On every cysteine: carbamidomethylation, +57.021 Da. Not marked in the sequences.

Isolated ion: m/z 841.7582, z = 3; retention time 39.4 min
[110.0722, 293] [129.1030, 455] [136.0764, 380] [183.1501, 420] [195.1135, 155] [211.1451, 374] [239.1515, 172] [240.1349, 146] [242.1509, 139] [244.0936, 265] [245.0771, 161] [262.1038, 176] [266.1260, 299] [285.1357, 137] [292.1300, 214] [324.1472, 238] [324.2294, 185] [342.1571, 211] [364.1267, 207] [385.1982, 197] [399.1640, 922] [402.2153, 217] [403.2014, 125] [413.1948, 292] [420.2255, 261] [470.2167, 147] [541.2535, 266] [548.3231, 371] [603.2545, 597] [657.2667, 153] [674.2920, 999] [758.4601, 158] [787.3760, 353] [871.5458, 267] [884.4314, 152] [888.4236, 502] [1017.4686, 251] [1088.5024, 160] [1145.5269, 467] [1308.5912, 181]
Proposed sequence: KYQKPIIQSEYGAETIAGFHQD - very high
Mods: none; Calculated monoisotopic mass: 2522.2442 Da; Error: +3.4 ppm; Matched intensity: 83%; Taxon: Homo sapiens; Measured neutral mass: 2522.253 Da; Stretches of unproven order: K1-Q3, P5-I6, Q8-E10, G18-F19, Q21-D22
Peak annotations: 110.0722: imm. H | 136.0764: imm. Y | 183.1501: internal PI-CO | 211.1451: internal PI | 242.1509: internal IQ | 244.0936: y2-H2O | 245.0771: y2-NH3 | 262.1038: y2 | 266.1260: internal HQ | 285.1357: internal FH | 292.1300: internal YQ | 324.2294: internal PII | 342.1571: internal GFH | 399.1640: y3 | 402.2153: b3-H2O | 403.2014: b3-NH3 | 413.1948: internal FHQ | 420.2255: b3 | 470.2167: internal GFHQ | 548.3231: b4 | 603.2545: y5 | 657.2667: y6-NH3 | 674.2920: y6 | 758.4601: b6 | 787.3760: y7 | 871.5458: b7 | 888.4236: y8 | 1017.4686: y9 | 1088.5024: y10 | 1145.5269: y11 | 1308.5912: y12

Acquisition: The sample was taken from Homo sapiens. Fragmentation | HCD.